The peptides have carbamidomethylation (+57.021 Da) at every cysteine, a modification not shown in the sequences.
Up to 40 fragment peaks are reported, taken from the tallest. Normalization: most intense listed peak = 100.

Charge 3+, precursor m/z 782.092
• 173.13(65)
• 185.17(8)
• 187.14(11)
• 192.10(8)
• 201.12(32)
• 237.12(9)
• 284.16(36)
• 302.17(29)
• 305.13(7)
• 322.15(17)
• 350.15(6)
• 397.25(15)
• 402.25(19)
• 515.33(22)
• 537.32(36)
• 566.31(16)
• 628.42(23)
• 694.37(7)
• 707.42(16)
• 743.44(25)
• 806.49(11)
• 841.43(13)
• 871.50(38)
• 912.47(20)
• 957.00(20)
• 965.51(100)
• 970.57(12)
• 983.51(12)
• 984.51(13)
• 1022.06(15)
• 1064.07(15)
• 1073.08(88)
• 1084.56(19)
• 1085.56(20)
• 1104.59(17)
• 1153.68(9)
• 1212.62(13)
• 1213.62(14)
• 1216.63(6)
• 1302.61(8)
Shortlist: {"TVTIPYRGDVNGTVQDILGGIR": "very high, 99%"}
PTMs: none
Molecular formula: C102H170N30O33
Monoisotopic mass: 2343.2547 Da
Explained intensity: 54%
Cleavages seen: 10 of 21
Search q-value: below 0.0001
Taxon: Caenorhabditis elegans
Precursor neutral mass: 2343.254 Da
Order taken from the database: T1-V2, P5-N11, G12-T13, G19-R22
Fragment annotation:
173.13	a_2+
201.12	b_2+
284.16	b_3-H2O+
302.17	b_3+
397.25	b_4-H2O+
402.25	y_4+
515.33	y_5+
628.42	y_6+
743.44	y_7+
871.50	y_8+
957.00	y_18-NH3++
965.51	y_18++
970.57	y_9+
1022.06	y_19++
1064.07	y_20-NH3++
1216.63	b_11+
Likely co-fragmented peptide: WYQTAAFQPFFR/2 at m/z 781.38, with b_2+ 350.15, y_4+ 566.31, y_5+ 694.37, y_6+ 841.43, y_7+ 912.47, y_8+ 983.51, y_9+ 1084.56, y_10+ 1212.62

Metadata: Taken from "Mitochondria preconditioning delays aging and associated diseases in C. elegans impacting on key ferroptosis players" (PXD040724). The sample was taken from Caenorhabditis elegans. The sample: material: whole worms; extract: tryptic digest of worm lysate. Digested with trypsin. Which instrument? Q Exactive.